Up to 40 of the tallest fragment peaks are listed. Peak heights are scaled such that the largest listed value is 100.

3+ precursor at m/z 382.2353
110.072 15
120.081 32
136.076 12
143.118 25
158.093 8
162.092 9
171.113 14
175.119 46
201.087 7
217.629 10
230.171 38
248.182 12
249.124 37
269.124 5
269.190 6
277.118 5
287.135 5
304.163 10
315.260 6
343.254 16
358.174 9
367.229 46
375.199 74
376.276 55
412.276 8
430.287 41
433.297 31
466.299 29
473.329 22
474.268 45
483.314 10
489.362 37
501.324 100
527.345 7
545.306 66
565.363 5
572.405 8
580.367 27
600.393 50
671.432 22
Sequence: (tmt)-ISAVAVAER
How sure: 99%
Modified residues: a TMT 6/10/11-plex tag on the N-terminus
Elemental formula: C47[13C]4H90N13[15N]O15
Bond coverage: 8 of 8
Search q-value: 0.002
Species: Rattus norvegicus
Precursor neutral mass: 1143.684 Da
Residues the ladder does not order: none
Assigned peaks: 175.119 = y1, 304.163 = y2, 375.199 = y3, 474.268 = y4, 545.306 = y5, 343.254 = b1, 430.287 = b2, 501.324 = b3, 600.393 = b4, 671.432 = b5, 158.093 = y1-NH3, 287.135 = y2-NH3, 358.174 = y3-NH3, 412.276 = b2-H2O, 483.314 = b3-H2O, 315.260 = a1, 473.329 = a3, 143.118 = int AV-CO, 171.113 = int AV, 201.087 = int AE, 230.171 = intact tag

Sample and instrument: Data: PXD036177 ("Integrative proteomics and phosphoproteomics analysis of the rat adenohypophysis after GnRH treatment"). The specimen is from Rattus norvegicus. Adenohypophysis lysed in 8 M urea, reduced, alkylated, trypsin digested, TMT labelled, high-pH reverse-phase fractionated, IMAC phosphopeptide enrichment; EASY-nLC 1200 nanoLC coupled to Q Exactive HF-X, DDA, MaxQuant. The digestion used trypsin. Tandem mass spectra were obtained by HCD.